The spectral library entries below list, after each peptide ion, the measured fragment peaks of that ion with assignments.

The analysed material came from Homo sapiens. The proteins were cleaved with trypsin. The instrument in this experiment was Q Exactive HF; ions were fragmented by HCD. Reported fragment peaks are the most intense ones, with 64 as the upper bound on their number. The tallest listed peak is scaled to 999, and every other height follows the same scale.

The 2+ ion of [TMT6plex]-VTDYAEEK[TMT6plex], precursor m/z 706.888
136.08	76 [immonium Y]
155.13	23
173.15	74
175.16	19
176.16	34
185.13	21
186.15	68
188.16	47
208.21	21
208.22	25
217.08	15 [int. TD]
222.16	13
229.17	40
229.19	12
230.17	999 [whole tag]
230.18	51
235.11	20 [int. YA]
248.18	13
301.24	252 [a1]
313.24	13
329.24	217 [b1]
333.19	17
376.28	215 [y1]
380.14	19 [int. TDY]
386.26	26
402.29	22 [a2]
430.29	65 [b2]
447.31	17
451.18	12 [int. TDYA]
458.22	12
473.33	37
487.31	19 [y2-H2O]
501.29	23
505.32	152 [y2]
527.30	20 [b3-H2O]
544.31	21
545.31	536 [b3]
616.35	30 [y3-H2O]
634.36	109 [y3]
665.35	14
680.38	46
714.34	21
751.42	35 [a5]
779.41	118 [b5]
850.45	12 [y5-H2O]
868.46	219 [y5]
880.46	42 [a6]
908.46	121 [b6]
930.42	16
983.49	55 [y6]
1009.50	26 [a7]
1037.50	70 [b7]
1054.52	12
1055.51	41
1066.52	13 [y7-H2O]
1084.54	136 [y7]
1183.60	40
1237.62	15
1238.63	18
1240.63	40
1254.64	66
1255.64	86
1257.65	60
1258.65	143
Chance of being right: 99%

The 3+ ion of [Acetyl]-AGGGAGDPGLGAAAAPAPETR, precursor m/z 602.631
110.07	311
114.06	357 [b1]
115.05	123 [int. GG]
115.09	175
116.07	129
120.08	199
136.08	126
141.10	283 [int. AP-CO]
155.08	394 [int. PG]
158.09	216 [y1-NH3]
169.10	252 [int. AP]
171.08	758 [b2]
172.07	396 [int. GGG]
172.11	183
175.12	716 [y1]
185.09	182 [int. DP-CO]
185.13	284
201.12	129
213.09	139 [int. DP]
227.10	198 [int. PE]
228.10	934 [b3]
230.17	650
230.18	304
248.18	153
259.14	121 [y2-NH3]
268.17	181 [int. PGL]
270.11	144 [int. GDP]
276.17	596 [y2]
285.12	885 [b4]
325.19	147 [int. PGLG]
328.15	123 [int. PET]
356.16	116 [b5]
368.23	146
376.28	549
384.30	129
396.22	126 [int. PGLGA]
416.23	248
445.28	230
481.35	122
485.24	374 [y4-NH3]
502.26	472 [y4]
502.28	119
530.28	999
533.30	483
573.30	138 [y5]
586.34	150
594.31	264
629.35	446
644.34	232
662.35	372
670.35	986 [y6]
698.37	161
715.38	161
716.38	223
741.39	279 [y7]
743.35	159
761.41	319
799.41	118
812.43	256 [y8]
883.46	186 [y9]
890.46	125
1003.51	133
1011.52	263 [y11]
1029.49	211
Chance of being right: 99%

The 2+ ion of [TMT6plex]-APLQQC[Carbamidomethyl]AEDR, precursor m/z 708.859
112.09	45 [immonium R-NH3]
115.09	27
116.07	52
133.04	50 [immonium C(cam)]
158.09	87 [y1-NH3]
173.15	65
175.12	489 [y1]
183.15	125 [int. PL-CO]
186.15	93
188.16	39
211.14	61 [int. PL]
229.17	30
229.19	26
230.17	999 [whole tag]
230.18	65
232.08	39 [int. C[Carbamidomethyl]A]
240.10	38
257.12	43 [int. QQ]
273.12	58 [y2-NH3]
273.21	388 [a1]
290.15	188 [y2]
301.21	386 [b1]
315.26	96
320.20	34
339.20	129 [int. PLQ]
343.11	31 [int. C[Carbamidomethyl]AE-H2O]
343.25	97
356.23	37
361.12	33 [int. C[Carbamidomethyl]AE]
380.16	32
398.26	48 [b2]
400.13	49
444.30	52
467.26	70 [int. PLQQ]
472.30	140
483.35	56 [a3]
490.23	42 [y4]
511.34	164 [b3]
528.37	29
543.33	60
611.41	34 [a4]
627.29	27 [int. PLQQC[Carbamidomethyl]]
633.23	33 [y5-NH3]
639.40	171 [b4]
644.38	412
650.26	60 [y5]
656.43	29
761.29	33 [y6-NH3]
767.46	65 [b5]
778.31	54 [y6]
889.35	46 [y7-NH3]
899.50	28 [a6]
906.37	71 [y7]
927.49	32 [b6]
942.40	60
1019.46	60 [y8]
1099.48	48 [y9-NH3]
1116.51	389 [y9]
1187.55	67
1244.57	39
1258.58	77
1259.58	84
1261.59	57
1262.59	318
Chance of being right: 99%

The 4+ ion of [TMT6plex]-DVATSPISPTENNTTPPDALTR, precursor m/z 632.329
110.07	309
115.09	67
116.07	66
120.08	183
136.08	524
153.07	89
157.10	90 [int. SP-CO]
158.09	65 [y1-NH3]
171.11	135 [int. VA]
175.12	282 [y1]
181.10	113 [int. PT-H2O]
183.15	287 [int. PI-CO]
185.09	116 [int. SP]
185.13	241 [int. AL]
199.07	69
199.11	126 [int. PT]
201.12	113 [int. IS]
211.14	121 [int. PI]
213.09	173 [int. PD]
215.14	71 [int. LT]
230.17	462 [whole tag]
230.18	213
247.13	65
259.14	81 [y2-NH3]
266.17	92
284.12	146 [int. PDA]
298.18	113 [int. SPI]
310.14	163 [int. PPD]
326.17	72
334.18	213
336.69	134 [y6 2+]
343.19	94
345.20	356 [b1]
349.18	140
359.21	71
376.28	452
384.30	142
385.21	180 [y7 2+]
416.27	85 [a2]
442.19	78 [int. PTEN]
444.27	436 [b2]
460.29	602 [y4]
463.31	137
487.31	83 [a3]
515.30	457 [b3]
520.33	110
572.32	85
575.31	192 [y5]
598.34	377 [b4-H2O]
616.35	320 [b4]
667.36	126
672.37	435 [y6]
675.39	130 [a5]
678.40	84
685.37	681 [b5-H2O]
701.89	66
703.38	673 [b5]
743.42	89
752.39	105 [y7-NH3]
769.42	999 [y7]
870.47	148 [y8]
913.52	166 [b7]
990.42	74
1000.55	74 [b8]
Chance of being right: 99%

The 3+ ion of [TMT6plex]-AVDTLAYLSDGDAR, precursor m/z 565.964
110.07	98
112.09	43 [immonium R-NH3]
114.07	47
119.05	79
120.08	150
136.08	999 [immonium Y]
157.10	47
158.09	109 [y1-NH3]
173.06	60 [int. DG]
173.13	45 [int. LS-CO]
175.12	251 [y1]
183.11	40 [int. LS-H2O]
185.13	43 [int. LA]
201.12	85 [int. LS]
202.07	67
207.11	58
212.10	57
226.12	193
229.13	91 [y2-NH3]
230.07	286
230.17	328 [whole tag]
230.18	92
233.13	48
246.16	829 [y2]
249.16	78
273.21	54 [a1]
301.14	39
301.21	115 [b1]
329.13	192
376.28	320
384.30	137
386.16	120
400.28	102 [b2]
408.10	39
418.20	195 [y4]
433.30	571
455.18	115
460.22	88
473.33	44
487.36	66
489.36	57
491.30	52
515.30	552 [b3]
533.23	65 [y5]
546.38	448
558.35	39
559.29	81
572.32	68
588.36	65 [a4]
598.34	161 [b4-H2O]
603.40	83
616.35	656 [b4]
620.26	282 [y6]
645.38	53
659.47	77
685.41	43
701.44	119 [a5]
706.33	57
711.42	54 [b5-H2O]
729.43	356 [b5]
733.35	136 [y7]
800.47	360 [b6]
803.52	80
896.41	61 [y8]
Chance of being right: 99%

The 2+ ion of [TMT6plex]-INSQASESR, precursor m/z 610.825
112.09	100 [immonium R-NH3]
115.09	73
116.07	109
158.09	238 [y1-NH3]
159.08	33 [int. AS]
173.15	34
175.12	409 [y1]
176.16	48
186.15	44
188.16	96
199.07	51 [int. SE-H2O]
202.08	36 [int. NS]
202.12	36
208.82	42
216.10	48 [int. SQ]
217.08	61 [int. SE]
227.11	35
230.17	999 [whole tag]
245.12	198 [y2-NH3]
262.15	753 [y2]
270.11	48
272.18	49
287.13	35 [int. SQA]
312.13	39 [int. NSQ-H2O]
313.11	36
315.26	266 [a1]
327.69	37
330.14	74 [int. NSQ]
343.25	236 [b1]
356.16	62
391.19	34 [y3]
401.18	74 [int. NSQA]
457.30	220 [b2]
461.20	36 [y4-NH3]
478.23	55 [y4]
516.33	80 [a3]
526.32	39 [b3-H2O]
544.33	158 [b3]
549.26	73 [y5]
561.36	139
601.82	49 [prec-H2O 2+]
644.39	117 [a4]
654.38	46 [b4-H2O]
672.39	335 [b4]
677.32	44 [y6]
715.43	65 [a5]
743.42	229 [b5]
764.35	110 [y7]
802.46	49 [a6]
812.45	84 [b6-H2O]
830.46	162 [b6]
860.39	39 [y8-H2O]
861.37	81 [y8-NH3]
878.40	304 [y8]
931.50	80 [a7]
959.50	100 [b7]
991.48	116
1045.50	108
1046.49	83
1047.51	40
1048.50	65
1062.52	261
1063.52	425
1065.53	280
Chance of being right: 99%